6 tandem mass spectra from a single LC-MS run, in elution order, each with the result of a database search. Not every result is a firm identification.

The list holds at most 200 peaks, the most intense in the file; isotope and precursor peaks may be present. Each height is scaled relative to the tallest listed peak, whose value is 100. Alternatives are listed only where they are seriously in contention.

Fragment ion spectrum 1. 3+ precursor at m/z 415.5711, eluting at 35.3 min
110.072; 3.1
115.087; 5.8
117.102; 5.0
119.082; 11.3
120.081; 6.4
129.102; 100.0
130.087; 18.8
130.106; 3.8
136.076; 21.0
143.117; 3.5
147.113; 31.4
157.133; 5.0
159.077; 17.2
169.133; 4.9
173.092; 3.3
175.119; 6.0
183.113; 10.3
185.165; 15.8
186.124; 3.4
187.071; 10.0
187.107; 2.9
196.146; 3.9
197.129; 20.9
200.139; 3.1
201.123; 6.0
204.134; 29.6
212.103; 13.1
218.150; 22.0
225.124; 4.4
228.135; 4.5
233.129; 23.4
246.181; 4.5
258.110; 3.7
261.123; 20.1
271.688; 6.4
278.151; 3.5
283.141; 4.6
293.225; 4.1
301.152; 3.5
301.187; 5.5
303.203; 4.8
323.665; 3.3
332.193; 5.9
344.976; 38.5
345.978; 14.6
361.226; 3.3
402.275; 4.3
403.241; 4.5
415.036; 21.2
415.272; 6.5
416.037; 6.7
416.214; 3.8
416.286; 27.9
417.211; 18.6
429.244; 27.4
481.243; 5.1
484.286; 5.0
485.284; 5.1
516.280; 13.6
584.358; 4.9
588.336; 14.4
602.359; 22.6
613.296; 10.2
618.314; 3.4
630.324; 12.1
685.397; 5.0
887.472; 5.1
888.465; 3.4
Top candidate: no confident match

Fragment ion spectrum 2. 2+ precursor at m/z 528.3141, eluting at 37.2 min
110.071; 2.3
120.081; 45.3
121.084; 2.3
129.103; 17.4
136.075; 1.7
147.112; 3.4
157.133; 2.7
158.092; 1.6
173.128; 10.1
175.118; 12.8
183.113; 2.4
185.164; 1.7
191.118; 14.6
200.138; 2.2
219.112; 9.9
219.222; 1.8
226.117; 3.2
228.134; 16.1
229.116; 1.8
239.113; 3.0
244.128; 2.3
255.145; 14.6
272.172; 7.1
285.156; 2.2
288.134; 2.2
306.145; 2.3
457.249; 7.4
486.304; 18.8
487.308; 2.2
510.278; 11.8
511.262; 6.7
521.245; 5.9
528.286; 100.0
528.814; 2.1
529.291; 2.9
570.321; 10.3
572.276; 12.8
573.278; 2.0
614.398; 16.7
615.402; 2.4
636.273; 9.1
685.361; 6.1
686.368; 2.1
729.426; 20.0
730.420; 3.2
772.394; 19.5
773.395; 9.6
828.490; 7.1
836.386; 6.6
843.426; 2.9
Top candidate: GGLVDKPTIR
Chance of being right: 0.95
Modifications: none
Peak identities:
ion	m/z
y1-NH3+	158.092
y1+	175.118
a3+	200.138
b3+	228.134
y4+	486.304
y4+ isotope	487.308
b6+	570.321
y5+	614.398
y5+ isotope	615.402
y6+	729.426
y7+	828.490

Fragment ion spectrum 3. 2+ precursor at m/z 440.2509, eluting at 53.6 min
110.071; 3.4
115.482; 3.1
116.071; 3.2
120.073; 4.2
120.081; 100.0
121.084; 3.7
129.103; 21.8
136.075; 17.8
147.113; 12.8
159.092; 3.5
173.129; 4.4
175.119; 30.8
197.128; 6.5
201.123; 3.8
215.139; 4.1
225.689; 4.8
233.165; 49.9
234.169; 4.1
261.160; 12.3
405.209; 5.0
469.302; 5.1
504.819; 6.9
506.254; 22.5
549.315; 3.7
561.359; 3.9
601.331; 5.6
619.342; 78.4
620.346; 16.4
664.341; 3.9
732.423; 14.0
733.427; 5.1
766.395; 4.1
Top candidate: FLLTTER
Chance of being right: 0.90
Modifications: none
Peak identities:
ion	m/z
imm(F)	120.081
imm(F) isotope	121.084
y1+	175.119
int(LT-H2O)	197.128
int(LT)	215.139
a2+	233.165
a2+ isotope	234.169
b2+	261.160
y3+	405.209
y4+	506.254
y5-H2O+	601.331
y5+	619.342
y5+ isotope	620.346
y6+	732.423
y6+ isotope	733.427

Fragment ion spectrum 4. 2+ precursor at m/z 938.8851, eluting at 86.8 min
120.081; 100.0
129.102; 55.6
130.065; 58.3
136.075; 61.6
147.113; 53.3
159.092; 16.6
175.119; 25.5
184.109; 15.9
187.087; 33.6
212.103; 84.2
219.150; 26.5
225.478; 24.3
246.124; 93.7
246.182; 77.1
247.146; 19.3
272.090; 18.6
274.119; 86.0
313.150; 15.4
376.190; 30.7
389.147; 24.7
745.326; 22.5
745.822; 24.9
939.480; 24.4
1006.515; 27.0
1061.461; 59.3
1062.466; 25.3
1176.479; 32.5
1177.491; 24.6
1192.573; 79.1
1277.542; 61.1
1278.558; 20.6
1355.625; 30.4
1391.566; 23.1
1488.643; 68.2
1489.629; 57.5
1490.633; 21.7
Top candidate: none found

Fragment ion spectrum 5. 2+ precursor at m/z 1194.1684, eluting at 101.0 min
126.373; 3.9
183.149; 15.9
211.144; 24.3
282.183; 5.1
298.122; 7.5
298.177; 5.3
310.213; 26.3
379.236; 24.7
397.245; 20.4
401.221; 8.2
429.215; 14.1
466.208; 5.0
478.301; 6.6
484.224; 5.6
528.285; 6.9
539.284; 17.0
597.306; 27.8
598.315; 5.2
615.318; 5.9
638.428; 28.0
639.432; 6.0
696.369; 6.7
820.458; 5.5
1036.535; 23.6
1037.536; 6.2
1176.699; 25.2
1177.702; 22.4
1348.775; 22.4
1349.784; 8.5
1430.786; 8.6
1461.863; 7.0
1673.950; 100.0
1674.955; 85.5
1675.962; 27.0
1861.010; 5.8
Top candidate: MSPIVSVPDITAPVENVPAILPK
Chance of being right: 0.90
Modifications: none
Peak identities:
ion	m/z
int(PI-CO)	183.149
int(PI)	211.144
int(PAI)	282.183
b3-H2O+	298.122
int(SPI)	298.177
int(PIV)	310.213
int(SPIV)	397.245
a4+	401.221
b4+	429.215
b5+	528.285
int(PVENV)	539.284
b6-H2O+	597.306
b6-H2O+ isotope	598.315
b6+	615.318
y6+	638.428
y6+ isotope	639.432
b7-H2O+	696.369
y11+	1176.699
y11+ isotope	1177.702
y13+	1348.775
y13+ isotope	1349.784
y14+	1461.863
y16+	1673.950
y16+ isotope	1674.955
y16+ 2nd isotope	1675.962

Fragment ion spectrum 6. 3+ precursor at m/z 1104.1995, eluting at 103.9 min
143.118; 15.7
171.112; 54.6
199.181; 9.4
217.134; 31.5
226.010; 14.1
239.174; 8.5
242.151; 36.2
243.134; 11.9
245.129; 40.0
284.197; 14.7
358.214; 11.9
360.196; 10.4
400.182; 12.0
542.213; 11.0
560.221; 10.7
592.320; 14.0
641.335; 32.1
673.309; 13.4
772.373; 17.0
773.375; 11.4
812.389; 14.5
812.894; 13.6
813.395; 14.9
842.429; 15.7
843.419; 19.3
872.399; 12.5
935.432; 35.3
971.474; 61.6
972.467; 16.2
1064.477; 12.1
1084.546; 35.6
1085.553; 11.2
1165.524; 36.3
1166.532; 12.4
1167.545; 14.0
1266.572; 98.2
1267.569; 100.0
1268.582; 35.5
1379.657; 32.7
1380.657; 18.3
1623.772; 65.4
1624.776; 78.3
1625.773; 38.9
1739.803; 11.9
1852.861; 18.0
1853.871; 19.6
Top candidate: unassigned

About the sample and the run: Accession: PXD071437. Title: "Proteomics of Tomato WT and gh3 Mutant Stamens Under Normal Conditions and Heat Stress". Organism of origin: Solanum lycopersicum. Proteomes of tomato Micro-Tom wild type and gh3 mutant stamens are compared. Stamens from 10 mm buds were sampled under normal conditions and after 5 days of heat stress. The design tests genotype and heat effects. Experimental condition: strain: Micro-Tom; material: stamens from 10 mm floral buds. Enzyme used for proteolysis: trypsin. Mass spectrometer used: Q Exactive.